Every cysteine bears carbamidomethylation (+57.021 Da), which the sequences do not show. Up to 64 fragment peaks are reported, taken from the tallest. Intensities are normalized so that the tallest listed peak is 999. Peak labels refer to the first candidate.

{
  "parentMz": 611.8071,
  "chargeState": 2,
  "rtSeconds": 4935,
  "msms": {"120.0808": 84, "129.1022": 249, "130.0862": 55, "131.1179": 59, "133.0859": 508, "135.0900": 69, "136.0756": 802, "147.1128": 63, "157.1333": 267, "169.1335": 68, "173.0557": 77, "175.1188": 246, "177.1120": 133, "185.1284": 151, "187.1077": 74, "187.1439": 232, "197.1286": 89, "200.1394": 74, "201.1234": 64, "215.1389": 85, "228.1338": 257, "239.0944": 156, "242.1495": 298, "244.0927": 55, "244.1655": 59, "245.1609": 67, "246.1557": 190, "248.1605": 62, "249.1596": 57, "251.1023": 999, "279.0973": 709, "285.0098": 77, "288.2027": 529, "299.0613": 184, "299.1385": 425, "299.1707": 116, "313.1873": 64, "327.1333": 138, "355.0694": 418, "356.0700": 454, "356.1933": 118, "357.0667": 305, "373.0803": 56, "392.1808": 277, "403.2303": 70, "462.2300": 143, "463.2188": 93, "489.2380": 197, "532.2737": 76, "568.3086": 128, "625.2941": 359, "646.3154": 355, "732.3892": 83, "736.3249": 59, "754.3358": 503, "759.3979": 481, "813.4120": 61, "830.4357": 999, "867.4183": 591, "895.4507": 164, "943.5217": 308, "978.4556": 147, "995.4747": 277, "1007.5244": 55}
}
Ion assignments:
y1 +R	175.1188
y2 +A	246.1557
y4 +SE	462.2300
y5 +Y	625.2941
y6 +E	754.3358
y7 +L	867.4183
y8 +Q	995.4747
b2 +(+43.01)-AI	228.1338
b3 +Q	356.1933
y6-H2O	736.3249
y8-NH3	978.4556
y8-H2O²⁺	489.2380
a2	200.1394
immonium Y	136.0756
What it could be:
1) (+43.01)-AIQLEYSEAR, 0.80
Observed mass: 1221.600 Da

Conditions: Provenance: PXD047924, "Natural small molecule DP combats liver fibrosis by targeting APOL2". The sample under study is from Homo sapiens. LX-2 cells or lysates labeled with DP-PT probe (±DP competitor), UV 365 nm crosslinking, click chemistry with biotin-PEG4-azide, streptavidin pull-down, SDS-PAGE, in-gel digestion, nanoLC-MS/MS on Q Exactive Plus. Sample details: strain: LX-2; material: hepatic stellate cells (live-cell labeling); comparison: 10 µM DP-PT probe versus no-probe control. Digest: trypsin. Fragmentation = HCD.